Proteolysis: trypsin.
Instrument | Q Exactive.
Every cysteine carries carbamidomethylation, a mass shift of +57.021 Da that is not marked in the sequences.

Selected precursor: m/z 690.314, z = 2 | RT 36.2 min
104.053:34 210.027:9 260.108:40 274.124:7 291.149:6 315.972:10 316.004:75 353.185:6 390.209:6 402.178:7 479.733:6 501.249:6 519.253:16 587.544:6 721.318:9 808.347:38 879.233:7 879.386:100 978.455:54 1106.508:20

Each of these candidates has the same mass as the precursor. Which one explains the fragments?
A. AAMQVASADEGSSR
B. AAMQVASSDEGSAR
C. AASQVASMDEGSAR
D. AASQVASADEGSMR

It is B, AAMQVASSDEGSAR. How many b and y ions match? 8 for A, 10 for B, 2 for C and 0 for D.

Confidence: very high, 99%
Peak identities: [(104.053, "imm. M"), (260.108, "MQ internal"), (274.124, "b3"), (390.209, "y4"), (402.178, "b4"), (501.249, "b5"), (519.253, "y5"), (721.318, "y7"), (808.347, "y8"), (879.386, "y9"), (978.455, "y10"), (1106.508, "y11")]